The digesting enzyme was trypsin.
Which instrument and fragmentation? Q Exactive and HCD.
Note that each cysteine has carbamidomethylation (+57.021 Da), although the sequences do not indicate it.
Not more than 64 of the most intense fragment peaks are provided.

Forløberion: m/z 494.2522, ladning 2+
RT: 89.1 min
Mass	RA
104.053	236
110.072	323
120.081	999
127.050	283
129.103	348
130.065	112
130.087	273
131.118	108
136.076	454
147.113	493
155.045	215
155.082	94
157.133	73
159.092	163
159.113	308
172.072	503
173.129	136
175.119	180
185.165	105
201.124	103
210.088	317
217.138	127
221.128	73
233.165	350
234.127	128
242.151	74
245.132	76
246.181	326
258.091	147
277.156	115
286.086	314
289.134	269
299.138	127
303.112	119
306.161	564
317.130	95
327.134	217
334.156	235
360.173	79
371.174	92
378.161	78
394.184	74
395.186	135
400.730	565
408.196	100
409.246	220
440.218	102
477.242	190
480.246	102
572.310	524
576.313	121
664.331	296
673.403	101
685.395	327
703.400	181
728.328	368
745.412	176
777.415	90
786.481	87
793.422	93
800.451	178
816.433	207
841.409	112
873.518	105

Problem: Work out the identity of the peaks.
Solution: 104.053 [Imm-M], 129.103 [y1-H2O], 130.087 [y1-NH3], 136.076 [Imm-Y], 147.113 [y1], 155.045 [b2-NH3], 172.072 [b2], 246.181 [y2], 286.086 [b3-NH3], 303.112 [b3], 408.196 [internal MLY], 409.246 [y3], 440.218 [internal LYY], 572.310 [y4], 685.395 [y5], 816.433 [y6]

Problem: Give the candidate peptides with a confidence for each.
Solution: GNMLYYVK
Confidence in the match: confident

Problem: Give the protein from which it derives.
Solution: Coatomer subunit alpha (copa, Q6DRK5, Danio rerio), residues 330 to 337; number of other genes with the same peptide: 2.

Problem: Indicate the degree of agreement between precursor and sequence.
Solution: Theory gives m/z 494.2520; the error is then +0.3 ppm.

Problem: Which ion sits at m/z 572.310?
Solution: What appears at m/z 572.310 is y4, namely the last 4 residues (YYVK), charge 1+.

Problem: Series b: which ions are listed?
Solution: b2 and b3.